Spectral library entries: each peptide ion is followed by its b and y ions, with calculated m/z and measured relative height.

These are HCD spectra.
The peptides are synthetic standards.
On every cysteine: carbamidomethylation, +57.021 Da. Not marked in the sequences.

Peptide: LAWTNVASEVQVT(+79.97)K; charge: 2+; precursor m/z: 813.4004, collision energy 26
147.113(10%) (y(1)+);185.128(7%) (b(2)+);328.127(11%) (y(2)+);371.208(23%) (b(3)+);427.195(9%) (y(3)+);472.255(13%) (b(4)+);555.254(9%) (y(4)+);654.322(11%) (y(5)+)
685.367(23%) (b(6)+);721.340(29%) (y(12)++);756.404(10%) (b(7)+);783.365(9%) (y(6)+);843.436(26%) (b(8)+);870.397(32%) (y(7)+);941.434(100%) (y(8)+);1040.502(27%) (y(9)+)
1154.545(48%) (y(10)+);1255.593(49%) (y(11)+)

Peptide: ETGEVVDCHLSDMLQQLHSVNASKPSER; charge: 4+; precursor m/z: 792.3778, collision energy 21
231.098(33%) (b(2)+);488.246(33%) (y(4)+);516.230(17%) (b(5)+);606.310(17%) (y(11)++);790.911(17%) (y(14)++);813.062(33%) (y(21)+++);851.404(67%) (y(22)+++);884.427(100%) (y(23)+++)
917.450(67%) (y(24)+++);979.471(83%) (y(26)+++)

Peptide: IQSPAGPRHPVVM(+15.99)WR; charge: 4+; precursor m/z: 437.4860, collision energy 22
242.150(14%) (b(2)+);380.881(3%) (b(11)+++);402.215(25%) (y(6)++);472.757(10%) (b(9)++);473.587(14%) (y(12)+++);502.598(100%) (y(13)+++);508.234(2%) (y(3)+);521.283(2%) (b(10)++)
545.284(32%) (y(14)+++);597.322(2%) (y(9)++);607.302(13%) (y(4)+);625.832(2%) (y(10)++);661.351(5%) (y(11)++);709.877(13%) (y(12)++);803.423(2%) (y(6)+)

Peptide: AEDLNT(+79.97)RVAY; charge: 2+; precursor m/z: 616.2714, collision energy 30
182.081(100%) (y(1)+);201.087(88%) (b(2)+);253.118(78%) (y(2)+);316.114(92%) (b(3)+);429.198(12%) (b(4)+);440.682(12%) (b(7)++);458.718(33%) (y(7)++);508.288(11%) (y(4)+)
803.345(28%) (y(6)+);880.356(38%) (b(7)+);916.429(45%) (y(7)+);979.424(57%) (b(8)+);1031.456(69%) (y(8)+);1050.462(37%) (b(9)+)

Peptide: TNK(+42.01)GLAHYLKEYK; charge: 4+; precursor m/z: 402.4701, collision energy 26
147.113(27%) (y(1)+);216.098(14%) (b(2)+);310.176(54%) (y(2)+);327.512(15%) (y(7)+++);351.191(11%) (y(8)+++);382.706(8%) (b(7)++);386.203(10%) (b(3)+);388.885(7%) (y(9)+++)
407.892(29%) (y(10)+++);422.234(22%) (y(6)++);439.219(15%) (y(3)+);443.225(18%) (b(4)+);464.594(88%) (y(11)+++);490.764(62%) (y(7)++);502.609(19%) (y(12)+++);526.282(85%) (y(8)++)
556.309(2%) (b(5)+);567.314(19%) (y(4)+);582.824(28%) (y(9)++);611.335(100%) (y(10)++);680.398(21%) (y(5)+);696.388(10%) (y(11)++);843.461(41%) (y(6)+);980.520(3%) (y(7)+)

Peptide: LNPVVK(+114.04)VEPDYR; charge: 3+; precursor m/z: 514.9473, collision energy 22
228.134(26%) (b(2)+);275.635(4%) (y(4)++);338.182(8%) (y(2)+);424.255(2%) (b(4)+);497.290(3%) (b(8)++);510.759(4%) (y(7)++);523.324(3%) (b(5)+);550.262(23%) (y(4)+)
560.293(4%) (y(8)++);609.828(1%) (y(9)++);658.354(100%) (y(10)++);679.305(7%) (y(5)+);715.375(4%) (y(11)++);778.373(3%) (y(6)+)

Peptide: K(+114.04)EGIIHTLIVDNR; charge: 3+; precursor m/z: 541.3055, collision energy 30
175.119(7%) (y(1)+);252.132(2%) (y(4)++);289.162(100%) (y(2)+);308.674(2%) (y(5)++);372.188(15%) (b(2)+);396.722(30%) (b(6)++);404.189(12%) (y(3)+);415.740(2%) (y(7)++)
447.246(34%) (b(7)++);484.270(21%) (y(8)++);503.257(40%) (y(4)+);503.788(17%) (b(8)++);540.812(11%) (y(9)++);542.293(8%) (b(4)+);560.330(9%) (b(9)++);597.354(2%) (y(10)++)
609.864(2%) (b(10)++);616.341(72%) (y(5)+);625.864(60%) (y(11)++);655.377(26%) (b(5)+);667.377(12%) (b(11)++);690.386(24%) (y(12)++);729.425(51%) (y(6)+);792.436(8%) (b(6)+)
830.473(49%) (y(7)+);893.484(3%) (b(7)+);967.532(9%) (y(8)+);1006.568(3%) (b(8)+);1080.616(2%) (y(9)+)